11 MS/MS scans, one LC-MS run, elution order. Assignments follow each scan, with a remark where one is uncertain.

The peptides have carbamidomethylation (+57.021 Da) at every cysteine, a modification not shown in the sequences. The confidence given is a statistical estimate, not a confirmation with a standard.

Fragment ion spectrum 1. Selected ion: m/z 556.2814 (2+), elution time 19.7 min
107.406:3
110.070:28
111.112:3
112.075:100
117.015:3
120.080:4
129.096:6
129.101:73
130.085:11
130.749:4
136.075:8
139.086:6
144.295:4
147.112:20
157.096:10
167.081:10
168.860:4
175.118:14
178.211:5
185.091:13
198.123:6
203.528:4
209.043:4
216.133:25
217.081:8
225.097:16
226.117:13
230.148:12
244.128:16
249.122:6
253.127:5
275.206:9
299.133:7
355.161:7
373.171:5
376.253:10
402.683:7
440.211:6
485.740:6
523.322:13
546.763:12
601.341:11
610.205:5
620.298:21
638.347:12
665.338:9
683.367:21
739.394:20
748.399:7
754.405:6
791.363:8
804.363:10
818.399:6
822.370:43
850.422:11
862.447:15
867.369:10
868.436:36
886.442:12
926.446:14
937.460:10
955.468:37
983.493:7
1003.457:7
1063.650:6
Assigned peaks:
147.11  y1 +K
275.21  y2 +K
376.25  y3 +T
523.32  y4 +F
638.35  y5 +D
739.39  y6 +T
868.44  y7 +E
955.47  y8 +S
244.13  b2 +K(+27.99)S
373.17  b3 +E
130.09  y1-17
850.42  y7-18
937.46  y8-18
226.12  b2-18
355.16  b3-18
129.10  a1
216.13  a2
120.08  immonium F
Leading candidate: K(+27.99)SETDFTKK
Assignment confidence: uncertain, 55%
Other candidates: (+27.99)-KSETDFTKK - outside chance, 35%
Too few site-determining ions to place the modification firmly.

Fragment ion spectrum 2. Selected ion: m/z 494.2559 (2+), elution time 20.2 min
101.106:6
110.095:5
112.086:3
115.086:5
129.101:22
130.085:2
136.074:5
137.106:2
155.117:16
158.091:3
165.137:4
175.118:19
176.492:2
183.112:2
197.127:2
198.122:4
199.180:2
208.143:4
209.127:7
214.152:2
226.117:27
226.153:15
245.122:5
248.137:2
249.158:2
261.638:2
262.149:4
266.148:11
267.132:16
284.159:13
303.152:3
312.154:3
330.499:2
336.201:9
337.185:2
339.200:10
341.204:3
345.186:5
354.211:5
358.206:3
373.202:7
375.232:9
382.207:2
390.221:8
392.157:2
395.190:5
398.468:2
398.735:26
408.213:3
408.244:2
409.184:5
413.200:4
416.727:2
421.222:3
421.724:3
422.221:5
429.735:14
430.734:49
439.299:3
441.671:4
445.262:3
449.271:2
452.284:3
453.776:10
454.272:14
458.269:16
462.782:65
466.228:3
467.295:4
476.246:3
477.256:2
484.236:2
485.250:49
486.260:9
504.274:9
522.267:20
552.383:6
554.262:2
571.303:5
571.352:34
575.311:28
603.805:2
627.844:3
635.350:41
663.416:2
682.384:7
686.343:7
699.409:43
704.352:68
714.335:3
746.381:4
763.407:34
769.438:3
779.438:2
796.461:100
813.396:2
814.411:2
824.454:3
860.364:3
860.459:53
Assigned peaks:
175.12  y1 +R
375.23  y3 +SL
504.27  y4 +E
575.31  y5 +A
704.35  y6 +E
416.73  y7^2+ +K
284.16  b2 +(+26.02)-EK
413.20  b3 +E
484.24  b4 +A
813.40  b7 +ESL
158.09  y1-17
358.21  y3-17
486.26  y4-18
686.34  y6-18
408.21  y7-17^2+
266.15  b2-18
267.13  b2-17
395.19  b3-18
466.23  b4-18
485.25  precursor-18^2+
101.11  immonium K
112.09  immonium R-17
Leading candidate: (+26.02)-EKEAESLR
Assignment confidence: favoured, 65%

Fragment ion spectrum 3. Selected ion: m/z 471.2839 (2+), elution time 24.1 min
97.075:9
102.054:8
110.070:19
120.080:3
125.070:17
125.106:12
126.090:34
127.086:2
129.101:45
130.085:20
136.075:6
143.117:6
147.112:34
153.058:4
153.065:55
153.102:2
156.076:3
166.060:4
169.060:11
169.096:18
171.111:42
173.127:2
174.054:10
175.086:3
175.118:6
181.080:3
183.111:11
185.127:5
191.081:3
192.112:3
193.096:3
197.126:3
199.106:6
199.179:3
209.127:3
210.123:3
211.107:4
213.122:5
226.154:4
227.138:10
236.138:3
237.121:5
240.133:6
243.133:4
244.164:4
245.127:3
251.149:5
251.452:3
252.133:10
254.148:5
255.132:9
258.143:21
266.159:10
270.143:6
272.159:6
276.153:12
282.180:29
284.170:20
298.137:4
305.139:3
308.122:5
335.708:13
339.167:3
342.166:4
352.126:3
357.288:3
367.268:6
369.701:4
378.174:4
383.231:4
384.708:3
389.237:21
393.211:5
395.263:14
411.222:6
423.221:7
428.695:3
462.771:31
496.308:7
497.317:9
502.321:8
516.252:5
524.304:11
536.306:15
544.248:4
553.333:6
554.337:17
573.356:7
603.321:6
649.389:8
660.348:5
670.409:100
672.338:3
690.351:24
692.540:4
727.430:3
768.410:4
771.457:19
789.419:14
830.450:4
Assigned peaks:
147.11  y1 +K
276.15  y2 +E
389.24  y3 +L
502.32  y4 +I
573.36  y5 +A
670.41  y6 +P
335.71  y6^2+
771.46  y7 +T
171.11  b1 +(+42.01)-K
272.16  b2 +T
553.33  b5 +PAI
129.10  y1-18
130.09  y1-17
258.14  y2-18
254.15  b2-18
255.13  b2-17
423.22  b4-17
536.31  b5-17
649.39  b6-17
143.12  a1
244.16  a2
462.77  precursor-17^2+
252.13  int(TPA-18)
270.14  int(TPA)
282.18  int(PAI)
395.26  int(PAIL)
524.30  int(PAILE)
102.05  immonium E
Leading candidate: (+42.01)-KTPAILEK
Assignment confidence: probable, 90%

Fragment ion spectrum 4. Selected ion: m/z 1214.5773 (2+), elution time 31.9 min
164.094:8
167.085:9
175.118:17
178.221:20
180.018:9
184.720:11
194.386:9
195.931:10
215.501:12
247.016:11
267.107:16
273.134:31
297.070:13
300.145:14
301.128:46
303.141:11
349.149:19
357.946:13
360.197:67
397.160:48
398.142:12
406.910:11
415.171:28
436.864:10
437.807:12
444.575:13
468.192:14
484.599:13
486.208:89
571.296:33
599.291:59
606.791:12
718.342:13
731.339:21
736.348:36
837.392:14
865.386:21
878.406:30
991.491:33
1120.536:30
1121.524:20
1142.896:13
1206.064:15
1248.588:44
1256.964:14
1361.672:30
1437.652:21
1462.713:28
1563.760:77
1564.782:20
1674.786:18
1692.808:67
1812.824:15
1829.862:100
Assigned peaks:
175.12  y1 +R
360.20  y3 +NA
731.34  y6 +QQD
878.41  y7 +F
991.49  y8 +L
1120.54  y9 +E
1248.59  y10 +Q
1361.67  y11 +I
1462.71  y12 +T
1563.76  y13 +T
1692.81  y14 +E
1829.86  y15 +H
301.13  b2 +HY
415.17  b3 +N
486.21  b4 +A
599.29  b5 +I
736.35  b6 +H
865.39  b7 +E
1437.65  b12
1674.79  y14-18
1812.82  y15-17
397.16  b3-18
398.14  b3-17
468.19  b4-18
718.34  b6-18
273.13  a2
571.30  a5
837.39  a7
1206.06  precursor-17^2+
267.11  int(HE)
349.15  int(YNA)
Leading candidate: HYNAIHETTIQELFQQDNAR
Assignment confidence: secure, 99%

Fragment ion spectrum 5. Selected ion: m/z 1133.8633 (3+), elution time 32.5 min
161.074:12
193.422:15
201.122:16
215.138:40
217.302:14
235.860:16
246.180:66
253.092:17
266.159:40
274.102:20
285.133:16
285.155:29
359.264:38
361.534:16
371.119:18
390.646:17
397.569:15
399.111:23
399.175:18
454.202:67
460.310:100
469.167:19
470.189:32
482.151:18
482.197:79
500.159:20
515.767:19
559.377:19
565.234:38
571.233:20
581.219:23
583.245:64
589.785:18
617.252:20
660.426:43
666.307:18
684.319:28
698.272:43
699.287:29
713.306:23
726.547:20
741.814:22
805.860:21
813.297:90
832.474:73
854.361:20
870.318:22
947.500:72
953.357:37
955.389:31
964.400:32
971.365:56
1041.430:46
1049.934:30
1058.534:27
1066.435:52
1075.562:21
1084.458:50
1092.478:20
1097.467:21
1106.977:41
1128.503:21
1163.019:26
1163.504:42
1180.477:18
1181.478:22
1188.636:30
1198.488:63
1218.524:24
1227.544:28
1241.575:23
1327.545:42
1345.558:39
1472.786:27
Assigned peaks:
246.18  y2 +VK
359.26  y3 +L
460.31  y4 +T
559.38  y5 +V
660.43  y6 +T
832.47  y8 +GD
947.50  y9 +N(+0.98)
1075.56  y10 +Q
1188.64  y11 +L
1472.79  y14 +GNI
482.20  b5
583.25  b6 +T
698.27  b7 +D
813.30  b8 +D
870.32  b9 +G
971.37  b10 +T
1084.46  b11 +I
1198.49  b12 +N
1345.56  b13 +F
741.81  b14^2+ +H
805.86  b15^2+ +K
1058.53  y10-17
565.23  b6-18
953.36  b10-18
1066.44  b11-18
1180.48  b12-18
1327.55  b13-18
854.36  b16-18^2+
955.39  b18-17^2+
1097.47  b21-17^2+
454.20  a5
201.12  int(TV)
215.14  int(TI)
253.09  int(DH)
266.16  int(HK)
274.10  int(TGD)
285.13  int(FH)
285.16  int(GNI)
399.18  int(NFH)
469.17  int(DHTD)
1181.48  b12-18 isotope
Leading candidate: ATGDHTDDGTINFHKDSNGNILQN(+0.98)GDTVTLVK as its M+1 isotope
Assignment confidence: probable, 90%

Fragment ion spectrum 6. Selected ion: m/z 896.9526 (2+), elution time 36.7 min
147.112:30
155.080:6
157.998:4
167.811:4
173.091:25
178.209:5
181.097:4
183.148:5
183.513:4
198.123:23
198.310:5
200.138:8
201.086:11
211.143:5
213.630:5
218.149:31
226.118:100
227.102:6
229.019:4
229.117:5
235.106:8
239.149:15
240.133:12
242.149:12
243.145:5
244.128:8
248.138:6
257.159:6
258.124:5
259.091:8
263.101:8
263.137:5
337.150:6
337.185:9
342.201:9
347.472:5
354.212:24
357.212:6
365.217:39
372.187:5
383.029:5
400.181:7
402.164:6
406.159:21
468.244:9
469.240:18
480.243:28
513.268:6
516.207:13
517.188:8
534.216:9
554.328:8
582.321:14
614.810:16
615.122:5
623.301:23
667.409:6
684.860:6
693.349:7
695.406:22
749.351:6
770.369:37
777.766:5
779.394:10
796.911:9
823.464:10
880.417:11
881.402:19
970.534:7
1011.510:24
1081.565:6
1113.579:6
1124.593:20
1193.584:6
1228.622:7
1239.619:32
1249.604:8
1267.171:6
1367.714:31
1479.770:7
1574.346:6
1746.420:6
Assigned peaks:
147.11  y1 +K
218.15  y2 +A
365.22  y3 +F
480.24  y4 +D
623.30  y5 +E(+14.02)
770.37  y6 +F
1011.51  y8 +IQ
1124.59  y9 +L
1239.62  y10 +D
1367.71  y11 +K
796.91  y13^2+ +PQ
201.09  b2 +AE
200.14  y2-18
880.42  y7-18
881.40  y7-17
173.09  a2
342.20  int(DLI)
354.21  int(PQK)
357.21  int(KDL)
372.19  int(QKD)
406.16  int(FE(+14.02)D)
469.24  int(PQKD)
534.22  int(QFE(+14.02)D)
582.32  int(PQKDL)
695.41  int(PQKDLI)
Leading candidate: AEPQKDLIQFE(+14.02)DFAK
Assignment confidence: probable, 90%

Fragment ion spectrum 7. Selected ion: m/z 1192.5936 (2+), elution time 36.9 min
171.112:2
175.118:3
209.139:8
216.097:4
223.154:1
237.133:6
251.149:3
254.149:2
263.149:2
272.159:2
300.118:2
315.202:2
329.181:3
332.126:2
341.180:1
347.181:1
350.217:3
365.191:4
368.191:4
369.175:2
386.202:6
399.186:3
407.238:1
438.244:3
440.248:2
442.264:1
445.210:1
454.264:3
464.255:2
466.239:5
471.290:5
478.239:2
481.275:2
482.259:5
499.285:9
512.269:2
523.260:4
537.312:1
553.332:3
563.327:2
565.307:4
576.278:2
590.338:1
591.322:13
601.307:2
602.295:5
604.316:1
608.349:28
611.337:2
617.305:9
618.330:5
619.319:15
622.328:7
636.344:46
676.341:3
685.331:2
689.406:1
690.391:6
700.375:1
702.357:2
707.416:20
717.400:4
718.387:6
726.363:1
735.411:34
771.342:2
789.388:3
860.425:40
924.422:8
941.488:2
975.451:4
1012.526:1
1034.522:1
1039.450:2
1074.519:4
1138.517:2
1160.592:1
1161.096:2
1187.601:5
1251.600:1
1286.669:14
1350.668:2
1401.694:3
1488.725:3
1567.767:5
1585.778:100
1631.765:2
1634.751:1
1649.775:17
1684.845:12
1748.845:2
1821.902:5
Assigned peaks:
175.12  y1 +R
619.32  y5
924.42  y8 +ASM(+15.99)
1039.45  y9 +D
1138.52  y10 +V
1251.60  y11 +I
1350.67  y12 +V
1649.78  y15 +PSD
1748.85  y16 +V
171.11  b2 +GI
272.16  b3 +T
386.20  b4 +N
499.29  b5 +L
636.34  b6 +H
735.41  b7 +V
1034.52  b10 +PSD
602.30  y5-17
702.36  y6-64
789.39  y7-64
860.43  y8-64
975.45  y9-64
1074.52  y10-64
1187.60  y11-64
617.31  y11-18^2+
1286.67  y12-64
1401.69  y13-64
1488.73  y14-64
1585.78  y15-64
1631.77  y15-18
1684.85  y16-64
1821.90  y17-64
254.15  b3-18
368.19  b4-18
369.18  b4-17
481.28  b5-18
482.26  b5-17
618.33  b6-18
717.40  b7-18
718.39  b7-17
471.29  a5
608.35  a6
707.42  a7
1160.59  precursor-64^2+
300.12  int(PSD)
329.18  int(ITN)
332.13  int(SM(+15.99)P)
350.22  int(LHV)
365.19  int(NLH)
399.19  int(VPSD)
442.26  int(ITNL)
445.21  int(PAM(+31.99)I)
466.24  int(TNLH)
512.27  int(PSDVI)
611.34  int(PSDVIV)
1161.10  precursor-64^2+ isotope
Leading candidate: GITNLHVPSDVIVDASM(+15.99)PAM(+31.99)IR
Assignment confidence: probable, 85%

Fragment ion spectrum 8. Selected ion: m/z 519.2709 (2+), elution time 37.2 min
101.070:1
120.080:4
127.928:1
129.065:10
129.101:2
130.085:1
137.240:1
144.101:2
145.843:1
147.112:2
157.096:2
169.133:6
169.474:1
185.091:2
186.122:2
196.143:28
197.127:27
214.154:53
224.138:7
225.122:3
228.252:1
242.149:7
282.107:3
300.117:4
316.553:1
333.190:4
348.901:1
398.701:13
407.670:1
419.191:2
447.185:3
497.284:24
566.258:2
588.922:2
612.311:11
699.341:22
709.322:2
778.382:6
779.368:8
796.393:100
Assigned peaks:
497.28  y3 +FFR(+28.03)
612.31  y4 +D
699.34  y5 +S
796.39  y6 +P
398.70  y6^2+
242.15  b2 +QI
186.12  y1-17
333.19  y2-17
778.38  y6-18
779.37  y6-17
224.14  b2-18
225.12  b2-17
101.07  a1
214.15  a2
157.10  int(PS-28)
185.09  int(PS)
282.11  int(PSD-18)
300.12  int(PSD)
447.19  int(PSDF)
120.08  immonium F
Leading candidate: QIPSDFFR(+28.03)
Assignment confidence: probable, 90%

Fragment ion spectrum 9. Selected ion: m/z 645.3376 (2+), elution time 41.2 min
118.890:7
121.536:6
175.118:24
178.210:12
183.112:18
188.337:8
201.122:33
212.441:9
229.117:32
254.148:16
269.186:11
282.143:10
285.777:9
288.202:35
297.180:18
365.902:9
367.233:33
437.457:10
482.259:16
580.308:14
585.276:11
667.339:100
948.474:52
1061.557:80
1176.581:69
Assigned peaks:
175.12  y1 +R
288.20  y2 +L
580.31  y4 +YE
667.34  y5 +S
948.47  y8 +D(-18.01)AL
1061.56  y9 +L
1176.58  y10 +D
229.12  b2 +ID
201.12  a2
282.14  int(LD(-18.01)A)
Leading candidate: IDLD(-18.01)ALSYELR
Assignment confidence: probable, 85%

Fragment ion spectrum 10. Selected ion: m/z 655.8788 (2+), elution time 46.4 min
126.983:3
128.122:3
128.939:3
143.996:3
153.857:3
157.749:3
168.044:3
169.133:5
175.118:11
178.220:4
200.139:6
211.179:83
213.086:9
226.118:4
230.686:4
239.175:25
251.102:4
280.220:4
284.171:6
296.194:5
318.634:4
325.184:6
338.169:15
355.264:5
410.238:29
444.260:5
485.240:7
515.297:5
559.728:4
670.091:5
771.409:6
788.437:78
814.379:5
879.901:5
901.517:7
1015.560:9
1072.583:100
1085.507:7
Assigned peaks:
175.12  y1 +R
788.44  y8
901.52  y9 +L
1015.56  y11 +GG
1072.58  y12 +G
239.18  b2 +(+26.02)-VI
296.19  b3 +G
410.24  b5 +GG
771.41  y8-17
211.18  a2
325.18  int(GGLP)
Leading candidate: (+26.02)-VIGGGLPVGAFAAR
Assignment confidence: outside chance, 35%

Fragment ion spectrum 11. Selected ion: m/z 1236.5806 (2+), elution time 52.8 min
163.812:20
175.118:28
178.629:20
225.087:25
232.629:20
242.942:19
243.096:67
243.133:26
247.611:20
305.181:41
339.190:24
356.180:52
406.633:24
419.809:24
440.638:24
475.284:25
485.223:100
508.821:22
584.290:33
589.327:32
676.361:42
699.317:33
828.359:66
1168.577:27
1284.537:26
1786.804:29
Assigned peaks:
305.18  y3 +GTK
475.28  y5 +GL
589.33  y6 +N
676.36  y7 +S
1168.58  y11
243.10  b2 +(+42.01)-AE
356.18  b3 +L
485.22  b4 +E
584.29  b5 +V
699.32  b6 +D
828.36  b7 +E
225.09  b2-18
243.13  int(EL)
Leading candidate: (+42.01)-AELEVDEIAEYYESLSNGLGTK
Assignment confidence: probable, 90%

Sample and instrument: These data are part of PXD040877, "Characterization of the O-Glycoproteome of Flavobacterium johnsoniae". The sample analysed here came from Flavobacterium johnsoniae UW101. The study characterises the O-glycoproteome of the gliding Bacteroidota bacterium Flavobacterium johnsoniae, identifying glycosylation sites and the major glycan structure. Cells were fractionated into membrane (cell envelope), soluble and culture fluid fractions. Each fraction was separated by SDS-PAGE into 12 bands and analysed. Recorded for this sample: strain: UW101; material: soluble fraction; extract: SDS-PAGE gel bands, trypsin digest. Peptides were generated by digestion with trypsin. Spectra were acquired on Orbitrap Fusion Lumos.